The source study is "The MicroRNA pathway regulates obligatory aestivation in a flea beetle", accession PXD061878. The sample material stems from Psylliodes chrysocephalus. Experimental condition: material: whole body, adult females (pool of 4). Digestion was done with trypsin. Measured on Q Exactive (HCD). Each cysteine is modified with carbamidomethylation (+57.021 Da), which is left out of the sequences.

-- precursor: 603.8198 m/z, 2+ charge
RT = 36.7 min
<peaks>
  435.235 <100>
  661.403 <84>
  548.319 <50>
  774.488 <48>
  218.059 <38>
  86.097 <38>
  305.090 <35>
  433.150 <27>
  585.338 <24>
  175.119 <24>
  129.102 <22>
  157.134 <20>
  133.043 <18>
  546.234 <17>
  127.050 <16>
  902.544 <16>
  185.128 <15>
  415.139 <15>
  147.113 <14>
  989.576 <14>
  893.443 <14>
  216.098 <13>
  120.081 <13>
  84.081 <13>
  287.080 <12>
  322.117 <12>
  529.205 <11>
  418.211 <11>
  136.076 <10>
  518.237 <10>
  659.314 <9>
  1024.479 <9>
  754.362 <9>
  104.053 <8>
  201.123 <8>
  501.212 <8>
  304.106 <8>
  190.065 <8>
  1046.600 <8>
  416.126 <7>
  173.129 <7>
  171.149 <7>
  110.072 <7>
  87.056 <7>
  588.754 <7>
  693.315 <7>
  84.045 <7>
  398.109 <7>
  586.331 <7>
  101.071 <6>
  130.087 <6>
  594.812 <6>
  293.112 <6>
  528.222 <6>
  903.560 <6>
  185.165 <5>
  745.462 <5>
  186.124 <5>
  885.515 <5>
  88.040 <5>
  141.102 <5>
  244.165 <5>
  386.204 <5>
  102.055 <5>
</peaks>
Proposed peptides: {"CGSQIIIPYR": "99%"}
Molecular formula: C53H87N15O15S | Precursor error: +2.0 ppm | Matched intensity: 67% | Species: Psylliodes chrysocephalus | Residues whose order the peaks leave open: P8-Y9
Peaks accounted for:
* 84.045 = imm(Q-17)
* 86.097 = imm(L/I)
* 101.071 = imm(Q)
* 133.043 = a1
* 136.076 = imm(Y)
* 175.119 = y1
* 190.065 = a2
* 216.098 = SQ internal
* 218.059 = b2
* 287.080 = b3-18
* 305.090 = b3
* 386.204 = GSQI internal
* 415.139 = b4-18
* 416.126 = b4-17
* 418.211 = y3-17
* 433.150 = b4
* 435.235 = y3
* 518.237 = a5
* 528.222 = b5-18
* 529.205 = b5-17
* 546.234 = b5
* 548.319 = y4
* 594.812 = p-18^2+
* 659.314 = b6
* 661.403 = y5
* 774.488 = y6
* 885.515 = y7-17
* 902.544 = y7
* 989.576 = y8
* 1046.600 = y9